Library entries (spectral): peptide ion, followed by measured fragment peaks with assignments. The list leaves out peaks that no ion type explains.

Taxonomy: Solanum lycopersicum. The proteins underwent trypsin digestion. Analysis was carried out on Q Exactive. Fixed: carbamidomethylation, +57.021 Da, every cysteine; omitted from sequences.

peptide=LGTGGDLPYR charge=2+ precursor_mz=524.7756
pic 136.076 / 44 Y immonium
pic 141.066 / 6 GT-H2O internal
pic 143.118 / 50 a2
pic 158.092 / 10 y1-NH3
pic 159.076 / 24 GT internal
pic 171.113 / 43 b2
pic 175.119 / 97 y1
pic 198.086 / 6 GTG-H2O internal
pic 216.097 / 5 GTG internal
pic 331.124 / 6 TGGD internal
pic 418.208 / 19 y3-NH3
pic 435.236 / 74 y3
pic 459.228 / 41 y9-H2O++
pic 548.320 / 100 y4
pic 645.332 / 7 y5-H2O
pic 663.349 / 19 y5
pic 720.367 / 35 y6
pic 777.388 / 76 y7
pic 878.439 / 40 y8
pic 917.455 / 14 y9-H2O
pic 935.461 / 77 y9
Posterior probability: 99%

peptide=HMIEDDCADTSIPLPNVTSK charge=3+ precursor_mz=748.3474
pic 110.071 / 10 H immonium
pic 129.102 / 3 y1-H2O
pic 133.043 / 14 C(cam) immonium
pic 147.112 / 4 y1
pic 183.149 / 17 IP-CO internal
pic 187.071 / 3 AD internal
pic 211.144 / 11 IP internal
pic 212.103 / 9 PN internal
pic 269.107 / 10 b2
pic 311.170 / 15 PNV internal
pic 323.181 / 3 y6++
pic 335.193 / 5 y3
pic 347.101 / 4 DCA internal
pic 364.181 / 3 b3-H2O
pic 371.148 / 4 b6++
pic 382.190 / 8 b3
pic 412.219 / 9 PNVT internal
pic 428.251 / 4 y8++
pic 434.262 / 3 y4
pic 511.235 / 9 b4
pic 521.310 / 9 PLPNV internal
pic 594.721 / 3 b10++
pic 626.260 / 12 b5
pic 627.345 / 4 y6-H2O
pic 628.330 / 4 y6-NH3
pic 629.232 / 3 b11-H2O++
pic 629.730 / 3 b11-H2O++ isotope
pic 645.356 / 87 y6
pic 741.286 / 19 b6
pic 758.443 / 8 y7
pic 855.492 / 100 y8
pic 901.317 / 19 b7
pic 968.580 / 3 y9
pic 972.353 / 16 b8
pic 1087.383 / 13 b9
pic 1257.449 / 29 b11-H2O
pic 1275.462 / 9 b11
Posterior probability: 99%

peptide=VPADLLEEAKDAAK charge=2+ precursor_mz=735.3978
pic 129.102 / 45 y1-H2O
pic 130.086 / 10 y1-NH3
pic 147.113 / 25 y1
pic 169.134 / 20 a2
pic 197.128 / 22 b2
pic 218.150 / 9 y2
pic 284.124 / 51 PAD internal
pic 289.187 / 10 y3
pic 383.193 / 21 b4
pic 386.204 / 5 y4-H2O
pic 397.210 / 28 PADL internal
pic 468.284 / 8 a5
pic 496.275 / 7 b5
pic 510.292 / 20 PADLL internal
pic 532.314 / 6 y5
pic 603.347 / 17 y6
pic 676.856 / 6 y13-H2O++
pic 685.862 / 100 y13++
pic 726.392 / 8 precursor-H2O++
pic 732.389 / 18 y7
pic 843.425 / 8 y8-H2O
pic 861.436 / 43 y8
pic 974.510 / 42 y9
pic 1087.599 / 18 y10
pic 1202.625 / 21 y11
pic 1273.668 / 17 y12
pic 1274.667 / 20 y12 isotope
Posterior probability: 99%

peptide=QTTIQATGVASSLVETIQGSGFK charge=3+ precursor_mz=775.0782
pic 120.081 / 52 F immonium
pic 129.102 / 30 y1-H2O
pic 147.113 / 20 y1
pic 159.077 / 9 TG internal
pic 185.165 / 44 LV-CO internal
pic 187.145 / 9 TI-CO internal
pic 201.123 / 18 SL internal
pic 213.160 / 50 LV internal
pic 215.139 / 10 TI internal
pic 228.135 / 17 GVA internal
pic 230.115 / 9 b2
pic 242.151 / 9 IQ internal
pic 351.203 / 31 y3
pic 495.257 / 71 y5
pic 555.281 / 13 b5-NH3
pic 606.291 / 34 y6-NH3
pic 623.316 / 51 y6
pic 736.399 / 35 y7
pic 744.394 / 11 b7
pic 783.402 / 38 b8-H2O
pic 784.390 / 16 b8-NH3
pic 801.408 / 35 b8
pic 837.446 / 77 y8
pic 900.478 / 38 b9
pic 948.482 / 18 y9-H2O
pic 966.490 / 100 y9
pic 1065.555 / 81 y10
pic 1127.571 / 15 b12-H2O
Posterior probability: 99%